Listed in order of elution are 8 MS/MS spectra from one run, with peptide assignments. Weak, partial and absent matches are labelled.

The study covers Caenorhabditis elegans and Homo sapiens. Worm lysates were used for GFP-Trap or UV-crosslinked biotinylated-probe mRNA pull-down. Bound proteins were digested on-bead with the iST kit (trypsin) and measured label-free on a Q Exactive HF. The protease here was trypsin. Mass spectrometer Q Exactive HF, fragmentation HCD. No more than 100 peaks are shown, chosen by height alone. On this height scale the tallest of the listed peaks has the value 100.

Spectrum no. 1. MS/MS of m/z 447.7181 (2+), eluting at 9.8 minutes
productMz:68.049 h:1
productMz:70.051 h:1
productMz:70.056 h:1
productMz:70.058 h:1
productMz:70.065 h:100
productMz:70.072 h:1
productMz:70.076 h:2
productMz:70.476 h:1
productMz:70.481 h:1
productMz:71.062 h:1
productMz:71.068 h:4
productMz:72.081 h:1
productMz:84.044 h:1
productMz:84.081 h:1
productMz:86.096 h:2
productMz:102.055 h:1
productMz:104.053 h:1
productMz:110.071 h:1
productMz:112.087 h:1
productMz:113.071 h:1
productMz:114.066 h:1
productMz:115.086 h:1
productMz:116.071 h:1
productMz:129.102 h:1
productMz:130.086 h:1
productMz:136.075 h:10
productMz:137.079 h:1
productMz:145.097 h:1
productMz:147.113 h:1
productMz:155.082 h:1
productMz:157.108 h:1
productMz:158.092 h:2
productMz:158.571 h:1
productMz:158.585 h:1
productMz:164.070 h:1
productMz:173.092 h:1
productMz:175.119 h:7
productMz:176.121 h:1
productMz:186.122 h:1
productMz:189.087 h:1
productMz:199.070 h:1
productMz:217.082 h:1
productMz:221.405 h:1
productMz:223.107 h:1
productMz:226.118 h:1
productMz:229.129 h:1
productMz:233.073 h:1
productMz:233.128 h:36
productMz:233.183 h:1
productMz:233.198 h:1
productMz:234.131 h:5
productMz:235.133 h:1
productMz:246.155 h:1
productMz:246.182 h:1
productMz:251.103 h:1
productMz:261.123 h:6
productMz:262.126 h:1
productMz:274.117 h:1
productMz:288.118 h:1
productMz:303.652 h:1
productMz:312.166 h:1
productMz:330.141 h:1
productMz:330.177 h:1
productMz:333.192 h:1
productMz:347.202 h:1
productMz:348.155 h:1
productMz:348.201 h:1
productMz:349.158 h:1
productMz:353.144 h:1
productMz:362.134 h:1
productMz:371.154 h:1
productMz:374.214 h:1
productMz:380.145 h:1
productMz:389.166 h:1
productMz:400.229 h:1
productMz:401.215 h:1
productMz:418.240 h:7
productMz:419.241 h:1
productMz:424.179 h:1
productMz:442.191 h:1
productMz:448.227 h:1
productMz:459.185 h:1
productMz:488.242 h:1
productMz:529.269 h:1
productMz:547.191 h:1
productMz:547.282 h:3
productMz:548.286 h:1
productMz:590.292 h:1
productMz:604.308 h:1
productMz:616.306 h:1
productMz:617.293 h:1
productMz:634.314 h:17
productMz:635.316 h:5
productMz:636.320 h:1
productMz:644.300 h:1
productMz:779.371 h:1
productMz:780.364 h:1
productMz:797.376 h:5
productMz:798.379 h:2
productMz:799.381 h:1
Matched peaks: y1 +R 175.119, y2 +A 246.155, y3 +T 347.202, y4 +A 418.240, y5 +E 547.282, y6 +S 634.314, y7 +Y 797.376, b2 +PY 261.123, b3 +S 348.155, y1-H2O 157.108, y1-NH3 158.092, y2-NH3 229.129, y3-NH3 330.177, y4-H2O 400.229, y4-NH3 401.215, y5-H2O 529.269, y6-H2O 616.306, y6-NH3 617.293, y7-H2O 779.371, b3-H2O 330.141, b4-H2O 459.185, a2 233.128, internal AT-CO 145.097, internal AT-H2O 155.082, internal AT 173.092, internal SE-CO 189.087, internal SE-H2O 199.070, internal SE 217.082, internal YS-CO 223.107, internal YS 251.103, internal SEA 288.118, internal YSE-H2O 362.134, internal YSE 380.145, internal SEAT 389.166, imm P 70.065, imm E-H2O 84.044, imm E 102.055, imm R-NH3 112.087, imm Y 136.075, imm Y+i 137.079, y1+i 176.121, a2+i 234.131, a2+2i 235.133, b2+i 262.126, b3+i 349.158, y4+i 419.241, y5+i 548.286, y6+i 635.316, y6+2i 636.320, y7+i 798.379, y7+2i 799.381
Likeliest peptide: PYSEATAR
Certainty: firm, 99%
Molecular formula: C38H59N11O14 | Theoretical neutral mass: 893.4243 Da | Intensity explained: 90% | Protein's organism: Homo sapiens | Measured neutral mass: 893.422 Da

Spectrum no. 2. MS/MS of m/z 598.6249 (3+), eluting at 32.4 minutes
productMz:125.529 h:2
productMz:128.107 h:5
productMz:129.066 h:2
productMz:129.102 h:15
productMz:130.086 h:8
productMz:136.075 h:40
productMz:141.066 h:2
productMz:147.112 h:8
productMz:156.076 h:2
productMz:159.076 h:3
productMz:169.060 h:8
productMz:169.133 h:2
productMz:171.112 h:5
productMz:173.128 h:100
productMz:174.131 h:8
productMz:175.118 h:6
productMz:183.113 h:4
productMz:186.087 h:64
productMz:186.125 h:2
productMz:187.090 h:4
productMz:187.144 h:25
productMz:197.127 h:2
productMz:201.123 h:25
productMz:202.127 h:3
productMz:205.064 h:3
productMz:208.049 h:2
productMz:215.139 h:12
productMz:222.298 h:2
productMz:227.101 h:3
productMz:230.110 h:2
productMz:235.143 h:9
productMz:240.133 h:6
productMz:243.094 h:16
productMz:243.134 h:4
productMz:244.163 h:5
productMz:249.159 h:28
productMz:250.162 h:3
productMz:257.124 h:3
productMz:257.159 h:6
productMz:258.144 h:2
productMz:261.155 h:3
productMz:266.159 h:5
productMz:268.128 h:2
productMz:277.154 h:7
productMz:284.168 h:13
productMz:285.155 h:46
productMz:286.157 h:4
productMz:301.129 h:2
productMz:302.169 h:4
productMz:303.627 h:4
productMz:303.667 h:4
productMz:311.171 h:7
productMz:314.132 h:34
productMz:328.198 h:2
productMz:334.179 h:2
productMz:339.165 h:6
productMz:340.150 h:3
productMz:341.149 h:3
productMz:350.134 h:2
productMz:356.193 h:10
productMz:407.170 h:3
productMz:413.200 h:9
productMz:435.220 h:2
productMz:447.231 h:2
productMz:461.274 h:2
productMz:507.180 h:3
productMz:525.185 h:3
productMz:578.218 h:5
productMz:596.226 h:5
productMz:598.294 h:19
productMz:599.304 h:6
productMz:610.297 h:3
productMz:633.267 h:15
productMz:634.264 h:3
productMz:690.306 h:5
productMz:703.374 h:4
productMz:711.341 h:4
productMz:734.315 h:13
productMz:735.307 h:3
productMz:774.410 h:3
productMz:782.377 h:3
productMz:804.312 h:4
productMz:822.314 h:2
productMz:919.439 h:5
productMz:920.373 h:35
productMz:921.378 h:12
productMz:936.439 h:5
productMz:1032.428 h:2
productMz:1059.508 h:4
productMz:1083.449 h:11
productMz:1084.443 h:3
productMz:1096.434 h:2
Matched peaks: y1 +K 147.112, y2 +H 284.168, y3 +Y 447.231, y4 +Y 610.297, y5 +T 711.341, y6 +A 782.377, y7 +H 919.439, y12^2 690.306, b2 +TV 201.123, b3 +T 302.169, y1-H2O 129.102, y1-NH3 130.086, y2-H2O 266.159, b2-H2O 183.113, a2 173.128, internal GQA 257.124, imm Y 136.075, a2+i 174.131, b2+i 202.127
Likeliest peptide: TVTLGQAGM(ox)HATYYHK
Certainty: firm, 99%
Molecular formula: C79H120N22O24S | Theoretical neutral mass: 1792.8567 Da | Intensity explained: 32% | Protein's organism: Homo sapiens | Measured neutral mass: 1792.853 Da | Peptide ends: one end was not made by the enzyme

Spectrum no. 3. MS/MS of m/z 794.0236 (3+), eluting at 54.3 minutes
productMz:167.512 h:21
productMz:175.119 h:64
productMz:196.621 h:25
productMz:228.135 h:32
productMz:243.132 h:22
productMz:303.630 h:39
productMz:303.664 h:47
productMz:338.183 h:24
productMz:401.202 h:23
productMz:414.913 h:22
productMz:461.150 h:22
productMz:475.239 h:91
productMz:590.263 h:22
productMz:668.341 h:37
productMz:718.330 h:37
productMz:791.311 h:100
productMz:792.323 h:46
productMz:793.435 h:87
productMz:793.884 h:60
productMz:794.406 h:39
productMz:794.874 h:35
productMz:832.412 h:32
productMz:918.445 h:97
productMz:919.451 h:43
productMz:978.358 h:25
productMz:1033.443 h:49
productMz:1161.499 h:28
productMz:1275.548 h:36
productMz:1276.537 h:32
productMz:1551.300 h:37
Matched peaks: y1 +R 175.119, y2 +Y 338.183, y3 +H 475.239, y4 +D 590.263, y5 +Q 718.330, y7 +SL 918.445, b7 791.311, b9 +LE 1033.443, b10 +Q 1161.499, b11 +N 1275.548, internal LE 243.132, y7+i 919.451
Likeliest peptide: SERDTSDLEQNWSLQDHYR with an M+1 precursor
Certainty: firm, 99%
Molecular formula: C99H147N31O38 | Theoretical neutral mass: 2378.0523 Da | Intensity explained: 48% | Protein's organism: Homo sapiens | Measured neutral mass: 2379.049 Da (M+1 peak)

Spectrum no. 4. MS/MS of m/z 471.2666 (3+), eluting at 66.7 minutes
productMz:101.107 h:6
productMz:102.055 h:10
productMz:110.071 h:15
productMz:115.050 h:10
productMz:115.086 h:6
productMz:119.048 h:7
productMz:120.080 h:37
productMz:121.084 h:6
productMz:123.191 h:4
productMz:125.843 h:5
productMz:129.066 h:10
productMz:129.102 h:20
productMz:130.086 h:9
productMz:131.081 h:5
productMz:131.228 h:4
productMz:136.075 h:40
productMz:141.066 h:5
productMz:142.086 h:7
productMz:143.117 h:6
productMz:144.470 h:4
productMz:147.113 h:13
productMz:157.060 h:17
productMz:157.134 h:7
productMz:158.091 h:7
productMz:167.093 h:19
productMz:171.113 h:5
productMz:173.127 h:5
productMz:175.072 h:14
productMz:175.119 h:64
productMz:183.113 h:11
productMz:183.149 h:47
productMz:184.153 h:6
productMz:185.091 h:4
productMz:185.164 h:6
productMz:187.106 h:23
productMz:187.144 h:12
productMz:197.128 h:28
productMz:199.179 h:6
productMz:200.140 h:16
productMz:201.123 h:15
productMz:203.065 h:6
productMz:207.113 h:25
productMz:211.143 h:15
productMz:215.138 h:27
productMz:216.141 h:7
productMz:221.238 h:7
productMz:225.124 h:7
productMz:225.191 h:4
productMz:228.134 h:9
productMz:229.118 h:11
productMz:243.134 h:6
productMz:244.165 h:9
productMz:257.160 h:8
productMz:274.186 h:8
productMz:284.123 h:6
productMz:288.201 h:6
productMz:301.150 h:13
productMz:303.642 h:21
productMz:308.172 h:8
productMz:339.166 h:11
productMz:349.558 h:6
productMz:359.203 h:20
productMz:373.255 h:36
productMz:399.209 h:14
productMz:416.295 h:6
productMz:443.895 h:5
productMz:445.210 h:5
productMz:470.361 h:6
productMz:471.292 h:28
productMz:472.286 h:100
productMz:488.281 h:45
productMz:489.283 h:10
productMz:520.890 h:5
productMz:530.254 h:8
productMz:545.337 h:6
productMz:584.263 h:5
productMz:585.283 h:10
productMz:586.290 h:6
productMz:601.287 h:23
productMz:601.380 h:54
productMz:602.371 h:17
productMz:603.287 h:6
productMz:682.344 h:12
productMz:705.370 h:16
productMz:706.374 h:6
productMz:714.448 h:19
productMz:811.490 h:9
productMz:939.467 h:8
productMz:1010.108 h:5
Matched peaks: y1 +R 175.119, y2 +V 274.186, y3 +V 373.255, y4 +D 488.281, y6 +II 714.448, y7 +P 811.490, b2 +NK(cm) 301.150, b5 +TGA 530.254, b6 +A 601.287, y1-NH3 158.091, y2-NH3 257.160, b2-NH3 284.123, b6-NH3 584.263, y4+i 489.283
Likeliest peptide: NK(cm)TGAAPIIDVVR
Certainty: fair, 75%
Runners-up: something else - speculative, 25%
Measured neutral mass: 1410.778 Da

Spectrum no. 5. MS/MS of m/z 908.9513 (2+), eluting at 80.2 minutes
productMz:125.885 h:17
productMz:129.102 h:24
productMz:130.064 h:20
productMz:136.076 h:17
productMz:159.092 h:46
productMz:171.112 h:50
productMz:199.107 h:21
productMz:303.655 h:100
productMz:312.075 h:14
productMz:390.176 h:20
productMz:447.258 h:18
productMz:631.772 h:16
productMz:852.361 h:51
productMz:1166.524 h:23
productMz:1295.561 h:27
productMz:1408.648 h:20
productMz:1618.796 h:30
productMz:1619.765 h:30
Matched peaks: y6 852.361, y9 +NSL 1166.524, y10 +E 1295.561, y11 +L 1408.648, y13 +PL 1618.796, b2 +TP 199.107, a2 171.112, imm Y 136.076
Likeliest peptide: TPPLLENSLPQ(deam)C(cam)YQR
Certainty: tentative, 50%
Runners-up: TPPLLENSLPQC(cam)YQ(deam)R - tentative, 40%; something else - speculative, 10%
Protein's organism: Homo sapiens | Measured neutral mass: 1815.888 Da

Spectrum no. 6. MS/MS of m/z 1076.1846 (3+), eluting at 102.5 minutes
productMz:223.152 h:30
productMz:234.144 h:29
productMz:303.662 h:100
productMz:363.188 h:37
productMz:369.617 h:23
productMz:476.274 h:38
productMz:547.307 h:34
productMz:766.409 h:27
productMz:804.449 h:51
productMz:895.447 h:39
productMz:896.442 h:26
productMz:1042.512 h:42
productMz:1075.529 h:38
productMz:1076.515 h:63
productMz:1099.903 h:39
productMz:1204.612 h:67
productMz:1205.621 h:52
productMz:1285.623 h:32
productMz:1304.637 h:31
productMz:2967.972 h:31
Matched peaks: y2 +SK 234.144, y3 +E 363.188, y4 +L 476.274, y5 +A 547.307, y8 +GSL 804.449, y12 1204.612, b7 766.409, b8 +E 895.447, b9 +F 1042.512, b12 +TAA 1285.623, a2 223.152, y12+i 1205.621
Likeliest peptide: HILSSVEEFTAAQDSSAM(ox)VGEDVGSLALESK with an M+3 precursor
Certainty: good, 90%
Molecular formula: C136H219N35O53S | Theoretical neutral mass: 3222.5238 Da | Intensity explained: 58% | Protein's organism: Homo sapiens | Measured neutral mass: 3225.532 Da (M+3 peak)

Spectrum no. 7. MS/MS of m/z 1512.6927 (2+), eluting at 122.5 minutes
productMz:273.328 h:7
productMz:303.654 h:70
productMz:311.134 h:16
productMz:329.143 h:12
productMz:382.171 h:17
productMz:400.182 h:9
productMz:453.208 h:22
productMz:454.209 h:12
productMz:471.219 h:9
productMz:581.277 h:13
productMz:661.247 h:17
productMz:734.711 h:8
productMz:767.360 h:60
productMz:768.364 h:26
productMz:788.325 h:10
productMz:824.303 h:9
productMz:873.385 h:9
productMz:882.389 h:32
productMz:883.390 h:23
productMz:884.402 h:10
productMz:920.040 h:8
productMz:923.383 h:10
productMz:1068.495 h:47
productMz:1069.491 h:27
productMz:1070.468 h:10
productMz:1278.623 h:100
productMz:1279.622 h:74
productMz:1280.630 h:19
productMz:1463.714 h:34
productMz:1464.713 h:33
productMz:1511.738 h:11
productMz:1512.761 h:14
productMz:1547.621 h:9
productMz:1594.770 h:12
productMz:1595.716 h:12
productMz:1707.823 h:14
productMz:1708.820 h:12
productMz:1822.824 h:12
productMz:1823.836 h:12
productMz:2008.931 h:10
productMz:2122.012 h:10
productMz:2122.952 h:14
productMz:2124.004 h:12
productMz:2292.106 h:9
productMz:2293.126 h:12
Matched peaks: y4 581.277, y5 +W 767.360, y6 +D 882.389, y8 +SV 1068.495, y10 +PI 1278.623, y12 +GQ 1463.714, y13 +M 1594.770, y14 +L 1707.823, y15 +D 1822.824, y18 +NGQ 2122.012, y20 +GL 2292.106, b3 +EAQ 329.143, b4 +A 400.182, b5 +A 471.219, b8 +MEG 788.325, b3-H2O 311.134, b4-H2O 382.171, b5-H2O 453.208, b21-H2O 2122.952, b21-NH3 2124.004, b5-H2O+i 454.209, y5+i 768.364, y6+i 883.390, y8+i 1069.491, y10+i 1279.622, y10+2i 1280.630, y12+i 1464.713, y14+i 1708.820, y15+i 1823.836, y20+i 2293.126
Likeliest peptide: EAQAAMEGLNGQDLMGQPISVDWC(cam)FVR with an M+2 precursor
Certainty: tentative, 50%
Runners-up: EAQAAMEGLN(deam)GQDLMGQPISVDWC(cam)FVR with an M+1 precursor - speculative, 35%; EAQAAMEGLNGQ(deam)DLMGQPISVDWC(cam)FVR with an M+1 precursor - speculative, 15%
Protein's organism: Homo sapiens | Measured neutral mass: 3023.371 Da (M+2 peak)

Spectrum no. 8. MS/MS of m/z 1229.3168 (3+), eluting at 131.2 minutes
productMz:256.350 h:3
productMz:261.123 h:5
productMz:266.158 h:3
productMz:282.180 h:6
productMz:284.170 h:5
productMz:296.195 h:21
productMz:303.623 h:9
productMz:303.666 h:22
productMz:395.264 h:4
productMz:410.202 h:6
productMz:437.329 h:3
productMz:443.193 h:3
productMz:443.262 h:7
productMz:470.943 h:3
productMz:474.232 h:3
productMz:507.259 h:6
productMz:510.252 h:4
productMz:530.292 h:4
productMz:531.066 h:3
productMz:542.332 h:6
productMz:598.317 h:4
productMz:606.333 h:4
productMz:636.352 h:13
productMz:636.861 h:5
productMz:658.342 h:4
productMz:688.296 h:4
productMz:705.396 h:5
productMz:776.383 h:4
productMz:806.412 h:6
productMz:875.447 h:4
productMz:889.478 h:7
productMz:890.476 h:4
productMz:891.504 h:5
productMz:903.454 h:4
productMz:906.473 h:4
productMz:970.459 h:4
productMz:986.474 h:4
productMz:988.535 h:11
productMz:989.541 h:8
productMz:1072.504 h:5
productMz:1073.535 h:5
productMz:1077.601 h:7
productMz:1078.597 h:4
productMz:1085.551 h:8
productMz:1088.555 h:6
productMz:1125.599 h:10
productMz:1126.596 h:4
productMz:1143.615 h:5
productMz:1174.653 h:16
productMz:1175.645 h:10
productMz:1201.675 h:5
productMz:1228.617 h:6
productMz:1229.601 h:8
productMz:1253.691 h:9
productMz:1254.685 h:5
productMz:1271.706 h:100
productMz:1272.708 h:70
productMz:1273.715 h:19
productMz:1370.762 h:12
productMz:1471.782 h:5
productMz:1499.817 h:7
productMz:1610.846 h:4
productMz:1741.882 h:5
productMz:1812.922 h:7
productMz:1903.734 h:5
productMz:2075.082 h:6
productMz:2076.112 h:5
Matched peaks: y2 +HK 284.170, y9 1077.601, y10 +P 1174.653, y11 +P 1271.706, y11^2 636.352, y12 +V 1370.762, y13 +E 1499.817, y18 2075.082, b3 +VFY 410.202, b4 +P 507.259, b5 +V 606.333, b6 +V 705.396, b14 1610.846, y2-H2O 266.158, y9-H2O^2 530.292, y11-H2O 1253.691, internal YP 261.123, internal PAI 282.180, internal PVV 296.195, internal PVVF 443.262, y9+i 1078.597, y11-H2O+i 1254.685, y11+i 1272.708, y11+2i 1273.715
Likeliest peptide: VFYPVVFSLYNPAIVYANQEVPPPVEQQLVHK with an M+1 precursor
Certainty: fair, 80%
Runners-up: VFYPVVFSLYN(deam)PAIVYANQEVPPPVEQQLVHK - speculative, 10%
Protein's organism: Homo sapiens | Measured neutral mass: 3684.929 Da (M+1 peak)